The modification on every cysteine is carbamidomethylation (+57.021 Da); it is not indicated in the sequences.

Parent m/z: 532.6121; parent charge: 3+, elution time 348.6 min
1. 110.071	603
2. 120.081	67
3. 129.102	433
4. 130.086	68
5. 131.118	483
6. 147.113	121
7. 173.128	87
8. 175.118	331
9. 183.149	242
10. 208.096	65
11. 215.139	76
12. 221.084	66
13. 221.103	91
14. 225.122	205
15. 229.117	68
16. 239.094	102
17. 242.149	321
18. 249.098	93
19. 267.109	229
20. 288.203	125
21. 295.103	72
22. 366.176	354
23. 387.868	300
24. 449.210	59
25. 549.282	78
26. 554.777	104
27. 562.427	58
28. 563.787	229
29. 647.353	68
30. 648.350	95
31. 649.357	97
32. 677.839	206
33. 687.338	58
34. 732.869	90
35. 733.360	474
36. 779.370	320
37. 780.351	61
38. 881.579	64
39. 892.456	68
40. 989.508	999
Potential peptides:
1) LQVEHPITECITR (very strong)
Bonds covered: 7 of 12 | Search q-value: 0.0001 | Source protein: Propionyl-CoA carboxylase alpha chain, mitochondrial (TRIADDRAFT_49717, B3RM07) | Location: 320-332 | Order not shown by the fragments: L1-Q2, V3-E4, T8-E9, C10-T12
Matched peaks: 110.071 H immonium, 175.118 y1, 215.139 internal-IT, 225.122 b2-NH3, 229.117 internal-VE, 242.149 b2, 249.098 internal-EH-H2O, 267.109 internal-EH, 366.176 internal-VEH, 549.282 y4, 554.777 y9-H2O++, 563.787 y9++, 677.839 y11++, 687.338 b6-NH3, 732.869 y12-H2O++, 733.360 y12-NH3++, 779.370 y6, 892.456 y7, 989.508 y8

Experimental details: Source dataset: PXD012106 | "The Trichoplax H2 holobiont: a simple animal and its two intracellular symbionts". Biological source: Trichoplax sp. H2. Sample conditions: material: whole animals. Protein digestion was performed with trypsin. Instrument = Q Exactive; fragmentation = HCD.